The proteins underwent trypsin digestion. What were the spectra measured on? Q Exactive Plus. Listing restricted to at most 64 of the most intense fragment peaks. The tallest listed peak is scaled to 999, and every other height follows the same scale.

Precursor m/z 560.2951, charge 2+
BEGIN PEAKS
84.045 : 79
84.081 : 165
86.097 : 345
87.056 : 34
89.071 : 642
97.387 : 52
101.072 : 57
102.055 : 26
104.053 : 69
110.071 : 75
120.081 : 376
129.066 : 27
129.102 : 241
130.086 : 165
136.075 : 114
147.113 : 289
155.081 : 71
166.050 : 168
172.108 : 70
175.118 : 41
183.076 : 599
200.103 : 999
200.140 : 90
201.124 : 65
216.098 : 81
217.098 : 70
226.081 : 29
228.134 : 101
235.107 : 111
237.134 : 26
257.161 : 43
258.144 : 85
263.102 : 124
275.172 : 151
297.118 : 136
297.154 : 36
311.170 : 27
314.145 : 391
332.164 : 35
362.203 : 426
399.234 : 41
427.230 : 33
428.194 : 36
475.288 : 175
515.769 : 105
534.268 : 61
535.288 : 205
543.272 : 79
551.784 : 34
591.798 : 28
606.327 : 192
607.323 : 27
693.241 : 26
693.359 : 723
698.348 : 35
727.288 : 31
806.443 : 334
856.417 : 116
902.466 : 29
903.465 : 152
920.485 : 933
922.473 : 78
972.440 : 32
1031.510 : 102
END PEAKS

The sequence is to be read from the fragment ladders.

Precursor m/z 560.2951 at 2+ works out to 1118.576 Da neutral mass.

y ladder, read from the C-terminal end, beginning with water plus a proton (19.018):
y1 147.113: +128.095 = K
y2 275.172: +128.059 = Q
y3 362.203: +87.031 = S
y4 475.288: +113.085 = L/I
y5 606.327: +131.039 = M
y6 693.359: +87.032 = S
y7 806.443: +113.084 = L/I
y8 920.485: +114.042 = N
From the end of the y ladder to the whole peptide (MH+): 199.10 = tentatively A + Q, order unknown

b ions in order from the N-terminus, measured from a proton (1.007):
b2 200.103: +199.096 = tentatively A + Q, order unknown
b3 314.145: +114.042 = N
b4 427.230: +113.085 = L/I

These steps get as far as <199.096>NLSMLSQK, leaving the gaps open. L stands for leucine or isoleucine, which have the same mass.

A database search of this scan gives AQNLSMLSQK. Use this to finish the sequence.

199.096 = AQ (calculated 199.096)
Calculated mass 1118.575 Da; observed 1118.576 Da.

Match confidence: confident
Fragment matches: Q-NH3 immonium (84.045), K-NH3 immonium (84.081), L/I immonium (86.097), N immonium (87.056), Q immonium (101.072), M immonium (104.053), y1-H2O (129.102), y1-NH3 (130.086), y1 (147.113), a2 (172.108), b2-NH3 (183.076), b2 (200.103), internal NL-CO (200.140), internal LS (201.124), internal SQ (216.098), internal NL (228.134), y2-H2O (257.161), y2-NH3 (258.144), y2 (275.172), b3-NH3 (297.118), b3 (314.145), internal LSM (332.164), y3 (362.203), a4 (399.234), b4 (427.230), y4 (475.288), y9-H2O^2 (515.769), precursor-NH3^2 (551.784), y5 (606.327), y6 (693.359), y7 (806.443), y8-NH3 (903.465), y8 (920.485), y9-NH3 (1031.510)